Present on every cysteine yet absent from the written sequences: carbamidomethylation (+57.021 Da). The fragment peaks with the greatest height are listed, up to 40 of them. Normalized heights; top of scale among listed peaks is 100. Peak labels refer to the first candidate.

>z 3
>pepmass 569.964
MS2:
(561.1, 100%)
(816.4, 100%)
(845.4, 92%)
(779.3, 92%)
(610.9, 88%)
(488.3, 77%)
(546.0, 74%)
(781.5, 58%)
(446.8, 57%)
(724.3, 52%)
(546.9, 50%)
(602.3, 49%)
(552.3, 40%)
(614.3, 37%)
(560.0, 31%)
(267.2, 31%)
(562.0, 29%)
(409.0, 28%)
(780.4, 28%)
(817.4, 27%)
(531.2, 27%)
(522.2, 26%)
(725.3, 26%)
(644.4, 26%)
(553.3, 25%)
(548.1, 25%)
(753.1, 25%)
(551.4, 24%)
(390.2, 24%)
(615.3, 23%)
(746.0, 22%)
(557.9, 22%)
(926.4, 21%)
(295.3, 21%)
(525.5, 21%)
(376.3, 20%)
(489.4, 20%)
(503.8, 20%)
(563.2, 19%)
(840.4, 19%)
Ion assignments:
  488.3 y4
  816.4 y7
  409.0 y7^2+
  522.2 y9^2+
  552.3 b4
  779.3 b6
  390.2 b6^2+
  446.8 b7^2+
  561.1 b9^2+
  610.9 b10^2+
  781.5 b13^2+
  489.4 y4 M+1
  780.4 b6 M+1
  817.4 y7 M+1
Peptide candidates:
* KMYENLIDNVPMLK	high, 99%
Mods: none | Elemental formula: C76H126N18O22S2 | Monoisotopic mass: 1706.8735 Da | Observed mass: 1706.870 Da | Order taken from the database: K1-E4, D8-N9, P11-L13

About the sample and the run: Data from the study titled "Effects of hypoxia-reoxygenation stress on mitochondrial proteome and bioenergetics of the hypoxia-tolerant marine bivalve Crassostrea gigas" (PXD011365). The material is from Magallana gigas. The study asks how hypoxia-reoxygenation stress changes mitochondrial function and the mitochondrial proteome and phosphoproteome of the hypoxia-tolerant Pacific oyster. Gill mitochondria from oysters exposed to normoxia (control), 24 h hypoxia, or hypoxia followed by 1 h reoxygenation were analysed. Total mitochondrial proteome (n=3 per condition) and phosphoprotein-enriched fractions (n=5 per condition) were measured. The proteins were cleaved with trypsin. MS2 resolution: low (0.5 m/z tolerance).